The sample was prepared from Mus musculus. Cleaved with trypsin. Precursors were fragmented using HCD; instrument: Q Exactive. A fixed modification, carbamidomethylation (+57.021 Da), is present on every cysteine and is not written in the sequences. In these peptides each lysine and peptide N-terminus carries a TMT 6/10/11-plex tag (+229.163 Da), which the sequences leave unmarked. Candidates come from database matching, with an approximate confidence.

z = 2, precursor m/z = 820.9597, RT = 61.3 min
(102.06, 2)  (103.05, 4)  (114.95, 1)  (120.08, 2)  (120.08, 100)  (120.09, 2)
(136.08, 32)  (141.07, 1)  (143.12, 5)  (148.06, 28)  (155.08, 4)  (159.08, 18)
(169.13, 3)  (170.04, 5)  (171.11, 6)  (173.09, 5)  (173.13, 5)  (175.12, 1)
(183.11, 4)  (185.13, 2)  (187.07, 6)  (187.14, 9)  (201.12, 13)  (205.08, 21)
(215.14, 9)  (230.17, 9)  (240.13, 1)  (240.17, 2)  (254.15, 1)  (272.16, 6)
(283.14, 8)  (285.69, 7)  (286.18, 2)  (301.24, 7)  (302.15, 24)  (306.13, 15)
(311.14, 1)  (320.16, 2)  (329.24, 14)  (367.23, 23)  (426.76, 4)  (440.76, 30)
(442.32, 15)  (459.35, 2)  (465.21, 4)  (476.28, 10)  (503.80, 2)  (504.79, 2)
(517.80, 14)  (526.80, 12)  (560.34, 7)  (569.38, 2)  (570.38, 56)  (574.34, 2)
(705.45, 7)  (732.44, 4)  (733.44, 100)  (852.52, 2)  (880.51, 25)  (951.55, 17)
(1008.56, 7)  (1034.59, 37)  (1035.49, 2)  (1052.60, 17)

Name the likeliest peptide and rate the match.
VIQYFATIAVTGE (0.99)

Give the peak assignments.
148.06	y1+ +E
205.08	y2+ +G
306.13	y3+ +T
329.24	b1+ +V
442.32	b2+ +I
570.38	b3+ +Q
733.44	b4+ +Y
880.51	b5+ +F
951.55	b6+ +A
1052.60	b7+ +T
187.07	y2-H2O+
1034.59	b7-H2O+
301.24	a1+
705.45	a4+
852.52	a5+
141.07	internal-TG-H2O
143.12	internal-AV-CO
155.08	internal-AT-H2O
159.08	internal-TG
171.11	internal-AV
173.09	internal-AT
173.13	internal-VT-CO
183.11	internal-VT-H2O
185.13	internal-IA
187.14	internal-TI-CO
201.12	internal-VT
215.14	internal-TI
254.15	internal-AVT-H2O
272.16	internal-AVT
283.14	internal-YF-CO
286.18	internal-ATI
302.15	internal-FAT-H2O
311.14	internal-YF
320.16	internal-FAT
102.06	imm E
120.08	imm F
136.08	imm Y
230.17	tag ion

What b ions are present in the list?
b1, b2, b3, b4, b5, b6 and b7.

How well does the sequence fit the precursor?
Calculated m/z 820.9585 implies an error of +1.5 ppm.

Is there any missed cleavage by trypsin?
None.

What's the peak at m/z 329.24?
The signal at m/z 329.24 corresponds to b1+, namely the first residue (V), charge 1+.